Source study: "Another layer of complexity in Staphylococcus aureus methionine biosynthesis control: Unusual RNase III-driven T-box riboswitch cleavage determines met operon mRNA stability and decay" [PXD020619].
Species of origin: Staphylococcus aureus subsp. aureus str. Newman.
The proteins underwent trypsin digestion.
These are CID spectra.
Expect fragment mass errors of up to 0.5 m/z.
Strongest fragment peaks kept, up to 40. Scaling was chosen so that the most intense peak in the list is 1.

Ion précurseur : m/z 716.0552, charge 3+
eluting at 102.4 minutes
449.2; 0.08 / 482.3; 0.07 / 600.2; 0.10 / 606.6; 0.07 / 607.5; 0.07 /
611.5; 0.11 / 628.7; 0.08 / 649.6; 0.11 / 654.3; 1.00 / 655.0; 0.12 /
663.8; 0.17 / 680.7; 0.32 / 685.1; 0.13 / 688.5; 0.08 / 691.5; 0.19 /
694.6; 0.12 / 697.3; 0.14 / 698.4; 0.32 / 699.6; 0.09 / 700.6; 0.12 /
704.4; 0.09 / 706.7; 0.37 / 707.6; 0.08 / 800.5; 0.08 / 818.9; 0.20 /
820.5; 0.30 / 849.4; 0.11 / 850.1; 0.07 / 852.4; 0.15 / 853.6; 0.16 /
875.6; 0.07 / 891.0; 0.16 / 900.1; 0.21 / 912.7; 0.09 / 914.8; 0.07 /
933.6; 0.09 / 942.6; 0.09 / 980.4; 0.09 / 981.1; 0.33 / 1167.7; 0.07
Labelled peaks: 449.2 is y3 +TYR[Label:13C(6)15N(4)] | 691.5 is y5 +EI | 820.5 is y6 +E | 933.6 is y7 +I | 694.6 is y11^2 | 818.9 is y13^2 +IK[Label:13C(6)15N(2)] | 875.6 is y14^2 +I | 981.1 is y16^2 +PN | 654.3 is y16^3 | 607.5 is b11^2 | 663.8 is b12^2 +I | 849.4 is b15^2 +EEI | 900.1 is b16^2 +T | 891.0 is b16-18^2 | 482.3 is a5
Matches:
1) ANPNIIK[Label:13C(6)15N(2)]DPELIEEITYR[Label:13C(6)15N(4)] (confidence 99%)
PTMs: a heavy SILAC label on K7 and a heavy SILAC label on R18 | Chemical formula: C83[13C]12H154N18[15N]6O31 | Theoretical neutral mass: 2145.1437 Da | Precursor error: +0.1 ppm | Share of listed intensity explained: 50% | Bonds covered: 9 of 17 | Taxon: Staphylococcus aureus | Neutral mass: 2145.144 Da | Stretches of unproven order: A1-N2, P3-N4, I6-K7, D8-L11, E14-I15, Y17-R18